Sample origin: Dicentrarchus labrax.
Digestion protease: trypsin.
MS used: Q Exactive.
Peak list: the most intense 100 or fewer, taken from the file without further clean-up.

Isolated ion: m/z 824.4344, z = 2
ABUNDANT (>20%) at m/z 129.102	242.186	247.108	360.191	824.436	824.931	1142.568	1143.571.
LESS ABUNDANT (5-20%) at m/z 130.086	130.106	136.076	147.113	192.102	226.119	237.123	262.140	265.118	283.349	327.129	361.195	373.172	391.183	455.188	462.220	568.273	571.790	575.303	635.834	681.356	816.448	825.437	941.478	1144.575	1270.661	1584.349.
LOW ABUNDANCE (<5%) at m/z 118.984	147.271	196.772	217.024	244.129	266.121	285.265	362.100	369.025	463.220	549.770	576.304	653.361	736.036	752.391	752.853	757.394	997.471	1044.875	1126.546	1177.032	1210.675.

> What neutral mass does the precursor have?
First m/z − 1.00728, then × 2: 1646.854 Da.

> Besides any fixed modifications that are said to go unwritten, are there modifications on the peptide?
Modifications to report: none.

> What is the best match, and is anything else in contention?
YTLKPNDQILAEDK (prob. 99%)

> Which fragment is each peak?
y1-H2O	129.10
y10	1142.57
y10 isotope	1143.57
prec++	824.44
b2-H2O	247.11
internal-LK	242.19
prec++ isotope	824.93
b3-H2O	360.19
y2	262.14
y4	462.22
b2	265.12
prec++ 2nd isotope	825.44
y5	575.30
y10 2nd isotope	1144.58
internal-PNDQI	568.27
a2	237.12
internal-PNDQ	455.19
y3-H2O	373.17
y11++	635.83
y3	391.18
y1	147.11
y1-H2O isotope	130.11
internal-PND	327.13
immonium Y	136.08
y10++	571.79
y1-NH3	130.09
y11	1270.66
internal-PNDQIL	681.36
y7	816.45
b3-H2O isotope	361.20
y5 isotope	576.30
y2-H2O	244.13
y4 isotope	463.22
b2 isotope	266.12

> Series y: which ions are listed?
y1, y2, y3, y4, y5, y7, y10 and y11.

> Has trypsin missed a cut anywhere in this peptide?
None were missed.

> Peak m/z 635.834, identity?
The ion at m/z 635.834 is y11++, corresponding to the last 11 residues (KPNDQILAEDK), charge 2+.

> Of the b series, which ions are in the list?
b2.